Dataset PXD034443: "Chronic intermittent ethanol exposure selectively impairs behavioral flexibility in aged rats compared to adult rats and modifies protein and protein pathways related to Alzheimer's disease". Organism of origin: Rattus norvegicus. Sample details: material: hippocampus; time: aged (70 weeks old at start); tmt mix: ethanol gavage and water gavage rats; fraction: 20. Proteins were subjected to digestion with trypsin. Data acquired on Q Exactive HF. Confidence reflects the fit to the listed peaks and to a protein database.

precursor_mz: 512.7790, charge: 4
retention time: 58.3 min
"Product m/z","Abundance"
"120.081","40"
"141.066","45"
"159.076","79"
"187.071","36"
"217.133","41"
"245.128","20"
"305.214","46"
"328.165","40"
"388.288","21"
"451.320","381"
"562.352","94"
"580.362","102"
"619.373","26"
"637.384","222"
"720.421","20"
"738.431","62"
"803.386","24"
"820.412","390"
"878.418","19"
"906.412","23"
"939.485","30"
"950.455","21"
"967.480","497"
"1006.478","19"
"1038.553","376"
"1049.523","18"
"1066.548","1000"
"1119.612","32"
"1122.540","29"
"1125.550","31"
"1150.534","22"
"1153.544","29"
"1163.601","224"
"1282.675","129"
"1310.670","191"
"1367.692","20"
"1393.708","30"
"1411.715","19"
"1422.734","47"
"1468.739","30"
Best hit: [+304.2071]-DREDFVPFTGEK[+304.2071]
Probability: 0.99
Formula: C80[13C]14H144N18[15N]4O28 | Calculated mass: 2047.0872 Da | Mass error: -0.1 ppm | Share of listed intensity explained: 93% | Bond coverage: 8 of 11 | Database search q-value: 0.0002 | From protein: Tropomodulin-2 (Tmod2, P70566) | Organism: Rattus norvegicus
Peak annotations:
ion	m/z
immonium F	120.081
internal-TG-H2O	141.066
internal-TG	159.076
internal-GE	187.071
internal-PF-CO	217.133
internal-PF	245.128
cleaved tag	305.214
y(1)	451.320
y(2)-H2O	562.352
y(2)	580.362
y(3)-H2O	619.373
y(3)	637.384
y(4)-H2O	720.421
y(4)	738.431
b(4)-NH3	803.386
b(4)	820.412
a(5)	939.485
b(5)-NH3	950.455
b(5)	967.480
a(6)	1038.553
b(6)-NH3	1049.523
b(6)	1066.548
b(7)	1163.601
a(8)	1282.675
b(8)	1310.670
b(9)-H2O	1393.708
b(9)	1411.715
b(10)	1468.739